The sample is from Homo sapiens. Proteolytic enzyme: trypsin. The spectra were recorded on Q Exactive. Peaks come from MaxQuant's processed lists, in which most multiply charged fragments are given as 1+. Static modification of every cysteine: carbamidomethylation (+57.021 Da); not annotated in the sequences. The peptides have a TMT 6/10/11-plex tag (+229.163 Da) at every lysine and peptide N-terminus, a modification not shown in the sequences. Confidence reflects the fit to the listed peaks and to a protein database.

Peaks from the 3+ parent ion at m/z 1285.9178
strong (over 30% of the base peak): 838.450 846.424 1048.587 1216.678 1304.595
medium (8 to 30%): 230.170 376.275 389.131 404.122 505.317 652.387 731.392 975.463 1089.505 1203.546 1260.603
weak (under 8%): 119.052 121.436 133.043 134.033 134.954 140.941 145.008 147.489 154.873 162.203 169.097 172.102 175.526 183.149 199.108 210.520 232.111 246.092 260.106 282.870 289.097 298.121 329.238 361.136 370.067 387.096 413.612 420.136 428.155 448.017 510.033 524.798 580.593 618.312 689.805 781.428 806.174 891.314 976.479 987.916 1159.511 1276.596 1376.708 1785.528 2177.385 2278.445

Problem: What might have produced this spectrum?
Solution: {"VCELDENNTPMCVCQDPTSCPAPIGEFEK": "very high, 99%"}

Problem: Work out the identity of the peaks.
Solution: 376.275 (y1), 505.317 (y2), 652.387 (y3), 781.428 (y4), 838.450 (y5), 1048.587 (y7), 524.798 (y7 2+), 1216.678 (y9), 1376.708 (y10), 329.238 (b1), 618.312 (b3), 731.392 (b4), 846.424 (b5), 975.463 (b6), 1089.505 (b7), 1203.546 (b8), 1304.595 (b9), 1276.596 (a9), 169.097 (internal PA), 199.108 (internal TP), 232.111 (internal CV-CO), 260.106 (internal CV), 289.097 (internal CQ), 389.131 (internal PMC), 404.122 (internal CQD), 420.136 (internal CVC), 133.043 (Imm-C(cam)), 230.170 (cleaved tag)

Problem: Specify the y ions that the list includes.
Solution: y1, y2, y3, y4, y5, y7, y9 and y10.

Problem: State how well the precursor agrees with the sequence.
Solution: The calculated m/z equals 1285.9185; accordingly, the error equals -0.5 ppm.